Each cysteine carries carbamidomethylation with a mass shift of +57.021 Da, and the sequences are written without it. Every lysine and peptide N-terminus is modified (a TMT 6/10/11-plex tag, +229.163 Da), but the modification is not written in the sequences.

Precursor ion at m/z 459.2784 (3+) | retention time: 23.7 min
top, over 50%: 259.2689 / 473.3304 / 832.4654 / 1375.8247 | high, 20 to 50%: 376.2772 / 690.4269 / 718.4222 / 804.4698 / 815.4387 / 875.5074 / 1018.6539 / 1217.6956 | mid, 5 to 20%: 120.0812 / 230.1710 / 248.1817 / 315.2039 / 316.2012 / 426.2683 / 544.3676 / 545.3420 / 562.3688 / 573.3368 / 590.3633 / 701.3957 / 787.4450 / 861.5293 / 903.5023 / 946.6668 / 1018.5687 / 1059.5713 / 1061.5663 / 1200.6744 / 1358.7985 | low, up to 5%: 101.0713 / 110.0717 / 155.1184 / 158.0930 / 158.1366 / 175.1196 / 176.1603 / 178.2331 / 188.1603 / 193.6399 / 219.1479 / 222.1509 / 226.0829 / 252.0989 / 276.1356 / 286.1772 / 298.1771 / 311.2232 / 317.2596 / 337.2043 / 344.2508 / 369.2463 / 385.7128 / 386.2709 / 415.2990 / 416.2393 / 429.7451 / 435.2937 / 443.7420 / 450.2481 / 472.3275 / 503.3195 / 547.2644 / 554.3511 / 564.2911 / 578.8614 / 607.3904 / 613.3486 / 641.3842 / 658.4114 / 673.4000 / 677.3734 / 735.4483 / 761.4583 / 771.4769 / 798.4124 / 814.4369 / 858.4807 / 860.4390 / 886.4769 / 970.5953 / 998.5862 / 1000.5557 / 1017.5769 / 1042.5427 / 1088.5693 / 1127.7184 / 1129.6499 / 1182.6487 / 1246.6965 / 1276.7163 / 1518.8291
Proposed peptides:
* RGFQNAPK	99%
Chemical formula: C56[13C]8H104N16[15N]2O15; Calculated monoisotopic mass: 1374.8138 Da; Precursor error: -0.3 ppm; Matched intensity: 56%; Bonds covered: 7 of 7; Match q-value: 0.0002; Source protein: Ribonuclease R (rnr, O32231); Protein's organism: Bacillus subtilis; Neutral mass: 1374.813 Da; Order taken from the database: none
Peak annotations:
| m/z | ion |
|---|---|
| 473.33 | y2 |
| 1375.82 | prec |
| 832.47 | b5 |
| 875.51 | a6 |
| 804.47 | a5 |
| 376.28 | y1 |
| 815.44 | b5-17 |
| 690.43 | a4 |
| 718.42 | b4 |
| 573.34 | b3-17 |
| 230.17 | tag ion |
| 701.40 | b4-17 |
| 903.50 | b6 |
| 590.36 | b3 |
| 562.37 | a3 |
| 426.27 | b2-17 |
| 120.08 | immonium F |
| 544.37 | y3 |
| 415.30 | a2 |
| 886.48 | b6-17 |
| 658.41 | y4 |
| 1000.56 | b7 |
| 222.15 | b2^2+ |
| 641.38 | y4-17 |
| 101.07 | immonium Q |
| 193.64 | b1^2+ |
| 386.27 | b1 |
| 443.74 | b6-17^2+ |

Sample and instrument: Sample origin: Bacillus subtilis PY79. Sample details: strain: PY79; material: mature spores; extract: high pH reversed-phase peptide fraction; fraction: 8. The protease here was trypsin. The spectra were recorded on Orbitrap Fusion.